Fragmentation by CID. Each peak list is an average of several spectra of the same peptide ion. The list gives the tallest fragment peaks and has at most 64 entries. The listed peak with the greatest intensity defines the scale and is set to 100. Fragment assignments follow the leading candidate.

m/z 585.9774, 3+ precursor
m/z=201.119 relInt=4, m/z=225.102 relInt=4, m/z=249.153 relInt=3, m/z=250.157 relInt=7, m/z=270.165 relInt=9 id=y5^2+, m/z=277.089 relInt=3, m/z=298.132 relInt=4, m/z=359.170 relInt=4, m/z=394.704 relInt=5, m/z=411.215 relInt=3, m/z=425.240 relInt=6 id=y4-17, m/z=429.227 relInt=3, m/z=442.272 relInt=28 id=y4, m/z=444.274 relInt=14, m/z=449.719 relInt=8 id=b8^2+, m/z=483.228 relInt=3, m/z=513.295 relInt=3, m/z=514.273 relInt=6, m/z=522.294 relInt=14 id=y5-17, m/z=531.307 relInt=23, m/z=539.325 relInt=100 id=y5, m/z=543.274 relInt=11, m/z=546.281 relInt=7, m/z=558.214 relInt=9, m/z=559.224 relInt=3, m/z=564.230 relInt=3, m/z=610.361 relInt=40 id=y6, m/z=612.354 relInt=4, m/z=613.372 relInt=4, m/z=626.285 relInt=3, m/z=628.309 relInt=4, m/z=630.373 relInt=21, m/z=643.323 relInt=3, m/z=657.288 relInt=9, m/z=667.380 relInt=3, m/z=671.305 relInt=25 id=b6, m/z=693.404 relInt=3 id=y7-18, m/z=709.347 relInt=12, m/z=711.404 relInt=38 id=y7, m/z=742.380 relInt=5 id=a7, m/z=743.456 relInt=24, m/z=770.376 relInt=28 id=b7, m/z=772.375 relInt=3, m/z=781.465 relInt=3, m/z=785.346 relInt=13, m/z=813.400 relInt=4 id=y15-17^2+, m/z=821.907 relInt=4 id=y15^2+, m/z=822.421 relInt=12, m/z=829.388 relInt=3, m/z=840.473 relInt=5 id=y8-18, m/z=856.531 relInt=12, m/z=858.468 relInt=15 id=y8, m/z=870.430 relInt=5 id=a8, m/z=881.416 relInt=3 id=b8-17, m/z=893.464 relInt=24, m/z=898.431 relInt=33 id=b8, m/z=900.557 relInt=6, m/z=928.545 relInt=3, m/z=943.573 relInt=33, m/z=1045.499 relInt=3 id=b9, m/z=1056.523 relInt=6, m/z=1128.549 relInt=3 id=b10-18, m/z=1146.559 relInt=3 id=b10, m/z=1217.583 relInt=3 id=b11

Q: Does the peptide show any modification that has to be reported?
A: No, none to report.

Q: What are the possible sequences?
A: LGFSHEVQFTAPPAVR - very high, 99%

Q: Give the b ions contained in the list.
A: b6, b7, b8, b9, b10 and b11.

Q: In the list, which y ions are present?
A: y4, y5, y6, y7, y8 and y15.

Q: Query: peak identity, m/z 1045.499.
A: m/z 1045.499, ion b9, the first 9 residues (LGFSHEVQF), charge 1+.